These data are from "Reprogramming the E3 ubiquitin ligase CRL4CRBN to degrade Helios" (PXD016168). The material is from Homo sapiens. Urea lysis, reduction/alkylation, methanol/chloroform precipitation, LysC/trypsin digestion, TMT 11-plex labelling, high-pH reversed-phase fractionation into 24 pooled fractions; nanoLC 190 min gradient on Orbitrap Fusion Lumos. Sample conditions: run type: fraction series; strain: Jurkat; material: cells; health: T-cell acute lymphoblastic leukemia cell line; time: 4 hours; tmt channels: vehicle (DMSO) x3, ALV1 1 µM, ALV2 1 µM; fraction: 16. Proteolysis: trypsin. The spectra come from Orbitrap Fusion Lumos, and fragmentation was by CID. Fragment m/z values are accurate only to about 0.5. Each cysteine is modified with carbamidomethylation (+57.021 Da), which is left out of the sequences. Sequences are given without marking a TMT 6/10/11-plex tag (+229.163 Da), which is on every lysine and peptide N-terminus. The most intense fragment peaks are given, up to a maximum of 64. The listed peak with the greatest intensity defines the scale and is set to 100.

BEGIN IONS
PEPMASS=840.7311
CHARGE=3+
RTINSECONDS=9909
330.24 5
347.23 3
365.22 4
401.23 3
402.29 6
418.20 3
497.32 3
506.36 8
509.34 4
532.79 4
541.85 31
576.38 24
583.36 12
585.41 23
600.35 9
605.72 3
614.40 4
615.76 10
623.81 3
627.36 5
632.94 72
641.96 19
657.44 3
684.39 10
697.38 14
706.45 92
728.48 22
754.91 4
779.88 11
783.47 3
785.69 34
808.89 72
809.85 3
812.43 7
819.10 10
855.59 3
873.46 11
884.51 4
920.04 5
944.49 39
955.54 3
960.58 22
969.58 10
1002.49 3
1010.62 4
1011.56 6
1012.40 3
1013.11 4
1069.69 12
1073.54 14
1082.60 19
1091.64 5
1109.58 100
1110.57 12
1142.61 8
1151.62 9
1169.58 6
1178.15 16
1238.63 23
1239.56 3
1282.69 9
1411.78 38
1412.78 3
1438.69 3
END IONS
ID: GDPTGAGPEASLEPGADSVSMQAF, probability 99%
Modified residues: only the fixed ones | Calculated monoisotopic mass: 2519.1689 Da | Explained intensity: 68% | Cleavages seen: 18 of 23 | Organism: Homo sapiens | Peptide ends: one end was not made by the enzyme
Peak assignments:
347.23	y3-18
365.22	y3
402.29	b2
541.85	b10^2+
583.36	y5
585.41	b11^2+
600.35	b4
632.94	b12-18^2+
641.96	b12^2+
657.44	b5
697.38	b13-18^2+
706.45	b13^2+
728.48	b6
754.91	b14^2+
783.47	b15^2+
819.10	b16^2+
884.51	y8
920.04	b18^2+
955.54	y9
960.58	b19-18^2+
969.58	b19^2+
1011.56	b9
1013.11	b20^2+
1069.69	b21-18^2+
1082.60	b10
1091.64	y11-18
1109.58	y11
1110.57	y11 M+1
1142.61	b22^2+
1151.62	b11-18
1178.15	b23^2+
1238.63	y12
1239.56	y12 M+1
1282.69	b12
1411.78	b13
1412.78	b13 M+1
1438.69	y14